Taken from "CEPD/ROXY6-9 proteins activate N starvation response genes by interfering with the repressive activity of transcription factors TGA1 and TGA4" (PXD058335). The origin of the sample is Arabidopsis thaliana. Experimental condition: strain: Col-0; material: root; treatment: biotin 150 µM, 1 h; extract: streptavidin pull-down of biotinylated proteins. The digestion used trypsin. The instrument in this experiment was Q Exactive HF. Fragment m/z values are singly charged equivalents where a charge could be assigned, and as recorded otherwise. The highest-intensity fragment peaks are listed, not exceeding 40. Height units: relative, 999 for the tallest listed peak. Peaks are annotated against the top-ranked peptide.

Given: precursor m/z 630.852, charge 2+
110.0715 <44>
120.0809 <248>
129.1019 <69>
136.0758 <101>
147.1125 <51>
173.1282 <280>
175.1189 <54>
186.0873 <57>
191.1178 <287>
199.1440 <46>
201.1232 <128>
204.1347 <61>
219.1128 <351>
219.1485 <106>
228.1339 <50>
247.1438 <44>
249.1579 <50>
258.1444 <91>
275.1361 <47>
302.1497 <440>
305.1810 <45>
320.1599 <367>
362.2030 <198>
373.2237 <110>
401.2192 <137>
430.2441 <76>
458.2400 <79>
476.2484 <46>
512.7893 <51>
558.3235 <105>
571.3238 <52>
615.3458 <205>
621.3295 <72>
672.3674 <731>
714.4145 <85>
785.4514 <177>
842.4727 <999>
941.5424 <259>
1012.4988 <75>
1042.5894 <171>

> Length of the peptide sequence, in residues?
Residues: 14.

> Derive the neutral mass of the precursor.
M = (m/z − 1.00728) × 2 = 1259.689 Da.

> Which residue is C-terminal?
Residue: lysine (K).

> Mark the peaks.
imm(F) 120.08; y1-H2O 129.10; y1 147.11; internal-TV-CO 173.13; a2 191.12; internal-TV 201.12; y2 204.13; b2 219.11; internal-GIG 228.13; internal-TVG 258.14; b3-H2O 302.15; y3 305.18; b3 320.16; y4 362.20; b4-H2O 401.22; b5-H2O 458.24; b5 476.25; y12-H2O++ 512.79; y6 558.32; b6-H2O 571.32; y7 615.35; y8 672.37; y9 785.45; y10 842.47; y11 941.54; y12 1042.59

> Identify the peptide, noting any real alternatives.
1. AFTVGIGGPVGTGK (prob. 99%)

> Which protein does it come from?
Urease accessory protein G (UREG, O64700), residues 73 to 86; the same sequence is also encoded elsewhere (other genes: 1).

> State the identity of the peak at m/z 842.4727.
m/z 842.4727 corresponds to y10, i.e. the last 10 residues (GIGGPVGTGK), charge 1+.

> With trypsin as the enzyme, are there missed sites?
None present.